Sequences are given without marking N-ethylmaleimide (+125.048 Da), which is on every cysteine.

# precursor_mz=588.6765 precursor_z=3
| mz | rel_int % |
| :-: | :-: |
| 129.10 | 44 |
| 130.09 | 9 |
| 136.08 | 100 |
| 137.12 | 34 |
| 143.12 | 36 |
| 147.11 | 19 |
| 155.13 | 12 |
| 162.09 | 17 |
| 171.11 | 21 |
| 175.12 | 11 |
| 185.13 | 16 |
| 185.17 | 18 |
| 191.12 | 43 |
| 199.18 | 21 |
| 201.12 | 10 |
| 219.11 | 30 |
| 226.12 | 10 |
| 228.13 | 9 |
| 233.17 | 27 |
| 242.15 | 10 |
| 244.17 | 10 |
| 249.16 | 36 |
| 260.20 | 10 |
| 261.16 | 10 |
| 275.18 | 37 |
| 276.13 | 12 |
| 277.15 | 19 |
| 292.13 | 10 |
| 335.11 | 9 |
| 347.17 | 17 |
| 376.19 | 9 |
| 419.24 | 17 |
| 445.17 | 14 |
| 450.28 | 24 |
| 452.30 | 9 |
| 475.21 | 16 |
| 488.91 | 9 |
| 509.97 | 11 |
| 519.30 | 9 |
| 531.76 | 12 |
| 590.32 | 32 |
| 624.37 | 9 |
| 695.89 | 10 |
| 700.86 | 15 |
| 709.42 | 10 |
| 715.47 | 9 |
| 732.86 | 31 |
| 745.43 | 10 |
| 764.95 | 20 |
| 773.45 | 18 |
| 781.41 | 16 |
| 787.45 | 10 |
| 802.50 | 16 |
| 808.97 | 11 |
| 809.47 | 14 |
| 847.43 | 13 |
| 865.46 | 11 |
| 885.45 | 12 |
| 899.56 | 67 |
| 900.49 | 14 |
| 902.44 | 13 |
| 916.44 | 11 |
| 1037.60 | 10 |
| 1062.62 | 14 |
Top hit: FAQLNKYPSTQLLIK - 0.99
Calculated mass: 1762.9982 Da; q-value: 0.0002; Precursor neutral mass: 1763.008 Da; Residues whose order the peaks leave open: L4-K6, T10-L13
Peak annotations: y1-18 129.10, y1-17 130.09, Y immonium 136.08, y1 147.11, a2 191.12, b2 219.11, y2 260.20, b3 347.17, y8(2+) 450.28, internal LNKY 519.30, y12(2+) 709.42, y6 715.47, y13-17(2+) 764.95, y13(2+) 773.45, y7 802.50, y14(2+) 808.97, y14(2+) 13C 809.47, b7 865.46, y8 899.56, y9 1062.62

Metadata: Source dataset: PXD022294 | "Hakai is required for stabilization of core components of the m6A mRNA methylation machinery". The sample was prepared from Drosophila melanogaster. The sample was digested using trypsin. Measured on Q Exactive Plus (HCD).